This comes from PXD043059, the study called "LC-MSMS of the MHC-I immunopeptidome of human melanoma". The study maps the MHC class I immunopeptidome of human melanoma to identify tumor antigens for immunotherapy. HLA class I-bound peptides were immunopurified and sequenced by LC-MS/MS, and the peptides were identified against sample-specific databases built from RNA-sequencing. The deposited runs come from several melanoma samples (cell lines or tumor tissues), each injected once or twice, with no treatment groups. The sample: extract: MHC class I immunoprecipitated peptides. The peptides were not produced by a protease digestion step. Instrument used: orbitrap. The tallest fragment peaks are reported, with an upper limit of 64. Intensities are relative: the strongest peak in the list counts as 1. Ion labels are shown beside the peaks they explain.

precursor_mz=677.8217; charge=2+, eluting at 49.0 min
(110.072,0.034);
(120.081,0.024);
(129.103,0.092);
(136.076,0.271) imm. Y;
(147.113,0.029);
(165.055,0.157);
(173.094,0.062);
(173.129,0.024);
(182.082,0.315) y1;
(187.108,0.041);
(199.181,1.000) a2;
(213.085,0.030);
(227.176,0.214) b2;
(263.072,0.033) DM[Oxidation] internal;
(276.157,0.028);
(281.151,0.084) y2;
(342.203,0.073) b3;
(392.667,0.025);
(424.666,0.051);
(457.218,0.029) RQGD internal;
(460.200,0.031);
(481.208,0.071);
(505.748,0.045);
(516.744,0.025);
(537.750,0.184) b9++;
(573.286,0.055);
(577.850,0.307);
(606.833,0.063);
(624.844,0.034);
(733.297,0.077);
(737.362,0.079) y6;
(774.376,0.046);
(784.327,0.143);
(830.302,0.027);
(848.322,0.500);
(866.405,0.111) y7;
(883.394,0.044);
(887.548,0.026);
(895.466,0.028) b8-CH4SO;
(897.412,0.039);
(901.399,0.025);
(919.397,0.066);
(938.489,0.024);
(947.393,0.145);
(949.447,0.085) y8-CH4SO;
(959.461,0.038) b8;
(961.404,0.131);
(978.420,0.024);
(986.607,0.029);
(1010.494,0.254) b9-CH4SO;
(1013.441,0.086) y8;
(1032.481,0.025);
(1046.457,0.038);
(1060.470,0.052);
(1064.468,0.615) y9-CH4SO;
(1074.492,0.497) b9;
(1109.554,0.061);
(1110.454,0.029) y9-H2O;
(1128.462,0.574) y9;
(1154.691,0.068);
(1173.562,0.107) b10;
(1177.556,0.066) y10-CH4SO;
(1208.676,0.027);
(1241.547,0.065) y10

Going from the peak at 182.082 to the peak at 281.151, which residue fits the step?
The peaks are 99.069 apart, matching valine (V) with residue mass 99.068.

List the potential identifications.
LIDM[Oxidation]ERQGDVY
Probability: 99%